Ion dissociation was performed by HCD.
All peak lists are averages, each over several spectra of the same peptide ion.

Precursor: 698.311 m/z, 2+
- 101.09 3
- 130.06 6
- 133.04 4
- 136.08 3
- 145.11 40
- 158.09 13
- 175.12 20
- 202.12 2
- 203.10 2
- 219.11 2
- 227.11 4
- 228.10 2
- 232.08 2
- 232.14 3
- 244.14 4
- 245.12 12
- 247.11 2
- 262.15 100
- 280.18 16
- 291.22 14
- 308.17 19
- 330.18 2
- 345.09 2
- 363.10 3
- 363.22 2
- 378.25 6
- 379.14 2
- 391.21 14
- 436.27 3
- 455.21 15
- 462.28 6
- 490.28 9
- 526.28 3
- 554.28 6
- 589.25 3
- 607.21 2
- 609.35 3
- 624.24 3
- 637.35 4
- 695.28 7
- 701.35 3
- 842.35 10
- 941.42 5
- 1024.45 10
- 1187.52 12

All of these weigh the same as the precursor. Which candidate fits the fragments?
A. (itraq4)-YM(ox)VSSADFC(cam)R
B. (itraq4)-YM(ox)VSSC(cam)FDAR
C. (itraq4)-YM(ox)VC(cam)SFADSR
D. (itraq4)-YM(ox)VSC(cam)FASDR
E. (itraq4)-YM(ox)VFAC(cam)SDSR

Option: E; peptide: (itraq4)-YM(ox)VFAC(cam)SDSR. Count the b and y ions that match: 6 for A, 6 for B, 7 for C, 6 for D and 10 for E.

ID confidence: 99%
Ion assignments: {"133.04": "imm C(cam)", "136.08": "imm Y", "145.11": "tag ion", "158.09": "y1-NH3+", "175.12": "y1+", "219.11": "internal FA", "232.08": "internal AC(cam)", "244.14": "y2-H2O+", "245.12": "y2-NH3+", "247.11": "internal M(ox)V", "262.15": "y2+", "280.18": "a1+", "308.17": "b1+", "345.09": "internal C(cam)SD-H2O", "363.10": "internal C(cam)SD", "379.14": "internal FAC(cam)", "391.21": "b2-CH4SO+", "455.21": "b2+", "490.28": "b3-CH4SO+", "526.28": "a3+", "554.28": "b3+", "607.21": "y5-NH3+", "624.24": "y5+", "637.35": "b4-CH4SO+", "695.28": "y6+", "701.35": "b4+", "842.35": "y7+", "941.42": "y8+", "1024.45": "y9-CH4SO+"}